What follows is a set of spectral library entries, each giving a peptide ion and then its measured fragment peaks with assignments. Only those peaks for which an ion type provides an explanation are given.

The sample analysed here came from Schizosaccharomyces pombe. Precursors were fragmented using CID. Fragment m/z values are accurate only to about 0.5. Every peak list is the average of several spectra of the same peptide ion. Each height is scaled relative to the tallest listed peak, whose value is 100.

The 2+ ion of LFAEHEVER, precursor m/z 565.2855
mz=233.20; int=26; id=a(2)
mz=261.20; int=23; id=b(2)
mz=332.30; int=13; id=b(3)
mz=335.20; int=33; id=y(5)^2
mz=403.20; int=23; id=y(3)
mz=435.50; int=100; id=y(7)^2
mz=461.20; int=12; id=b(4)
mz=508.70; int=59; id=y(8)^2
mz=514.20; int=14; id=y(4)-H2O
mz=532.40; int=27; id=y(4)
mz=533.50; int=9; id=y(4) M+1
mz=556.20; int=69; id=prec-H2O^2
mz=598.30; int=12; id=b(5)
mz=669.30; int=82; id=y(5)
mz=727.30; int=17; id=b(6)
mz=798.50; int=37; id=y(6)
mz=799.40; int=8; id=y(6) M+1
mz=826.50; int=8; id=b(7)
mz=869.30; int=99; id=y(7)
mz=955.50; int=14; id=b(8)
ID confidence: 0.99

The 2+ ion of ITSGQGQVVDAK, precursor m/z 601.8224
mz=215.10; int=10; id=b(2)
mz=218.20; int=23; id=y(2)
mz=333.20; int=30; id=y(3)
mz=432.30; int=23; id=y(4)
mz=469.30; int=10; id=b(5)-H2O
mz=486.00; int=99; id=y(10)-H2O^2
mz=494.80; int=45; id=y(10)^2
mz=531.30; int=21; id=y(5)
mz=545.50; int=22; id=y(11)^2
mz=592.70; int=100; id=prec-H2O^2
mz=716.40; int=63; id=y(7)
mz=717.40; int=13; id=y(7) M+1
mz=753.30; int=10; id=b(8)-H2O
mz=771.30; int=17; id=b(8)
mz=844.40; int=15; id=y(8)
mz=852.40; int=10; id=b(9)-H2O
mz=870.40; int=18; id=b(9)
mz=901.50; int=22; id=y(9)
mz=985.50; int=34; id=b(10)
mz=986.50; int=11; id=b(10) M+1
mz=988.50; int=91; id=y(10)
mz=989.40; int=26; id=y(10) M+1
ID confidence: 0.99

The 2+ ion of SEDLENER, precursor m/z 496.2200
mz=189.10; int=9; id=a(2)
mz=217.00; int=25; id=b(2)
mz=332.10; int=16; id=b(3)
mz=418.20; int=21; id=y(3)
mz=419.30; int=3; id=y(3) M+1
mz=445.10; int=13; id=b(4)
mz=446.30; int=3; id=b(4) M+1
mz=452.70; int=3; id=y(7)^2
mz=487.10; int=43; id=prec-H2O^2
mz=529.30; int=3; id=y(4)-H2O
mz=547.30; int=30; id=y(4)
mz=548.30; int=8; id=y(4) M+1
mz=574.20; int=9; id=b(5)
mz=660.30; int=19; id=y(5)
mz=661.40; int=7; id=y(5) M+1
mz=775.40; int=100; id=y(6)
mz=776.40; int=21; id=y(6) M+1
ID confidence: 0.99

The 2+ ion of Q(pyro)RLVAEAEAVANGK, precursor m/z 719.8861
mz=301.30; int=13; id=y(3)-NH3
mz=318.30; int=15; id=y(3)
mz=372.30; int=18; id=y(4)-NH3
mz=389.30; int=27; id=y(4)
mz=551.40; int=17; id=b(5)
mz=559.30; int=23; id=y(6)
mz=663.50; int=18; id=b(6)-NH3
mz=680.50; int=55; id=b(6)
mz=681.50; int=17; id=b(6) M+1
mz=751.50; int=22; id=b(7)
mz=759.50; int=24; id=y(8)
mz=880.50; int=66; id=b(8)
mz=881.50; int=25; id=b(8) M+1
mz=951.60; int=85; id=b(9)
mz=952.60; int=34; id=b(9) M+1
mz=959.60; int=18; id=y(10)
mz=1050.60; int=100; id=b(10)
mz=1051.60; int=43; id=b(10) M+1
mz=1121.60; int=54; id=b(11)
mz=1122.60; int=26; id=b(11) M+1
mz=1171.70; int=13; id=y(12)
mz=1235.60; int=37; id=b(12)
mz=1236.60; int=22; id=b(12) M+1
mz=1292.70; int=18; id=b(13)
mz=1293.70; int=14; id=b(13) M+1
mz=1310.80; int=13; id=y(13)-NH3
ID confidence: 0.99

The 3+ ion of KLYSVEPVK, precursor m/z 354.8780
mz=130.10; int=3; id=y(1)-NH3
mz=136.10; int=3; id=Imm-Y
mz=147.10; int=6; id=y(1)
mz=172.20; int=9; id=y(3)^2
mz=236.70; int=5; id=y(4)^2
mz=246.20; int=8; id=y(2)
mz=286.40; int=4; id=y(5)^2
mz=287.10; int=14; id=b(5)-H2O^2
mz=296.20; int=15; id=b(5)^2
mz=329.80; int=3; id=y(6)^2
mz=343.10; int=100; id=y(3)
mz=360.60; int=35; id=b(6)^2
mz=405.20; int=5; id=b(3)
mz=411.30; int=3; id=y(7)^2
mz=454.30; int=14; id=y(4)-H2O
mz=472.30; int=68; id=y(4)
mz=474.30; int=16; id=b(4)-H2O
mz=492.20; int=18; id=b(4)
mz=573.40; int=5; id=b(5)-H2O
mz=591.40; int=35; id=b(5)
mz=720.40; int=10; id=b(6)
ID confidence: 0.99

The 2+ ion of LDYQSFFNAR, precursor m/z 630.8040
mz=360.30; int=14; id=y(3)
mz=507.30; int=59; id=y(4)
mz=508.30; int=20; id=y(4) M+1
mz=516.80; int=49; id=y(8)^2
mz=589.20; int=9; id=b(5)-H2O
mz=607.20; int=12; id=b(5)
mz=622.00; int=100; id=prec-H2O^2
mz=654.30; int=30; id=y(5)
mz=655.30; int=11; id=y(5) M+1
mz=741.40; int=93; id=y(6)
mz=742.40; int=27; id=y(6) M+1
mz=754.10; int=15; id=b(6)
mz=869.30; int=21; id=y(7)
mz=1032.30; int=11; id=y(8)
ID confidence: 0.99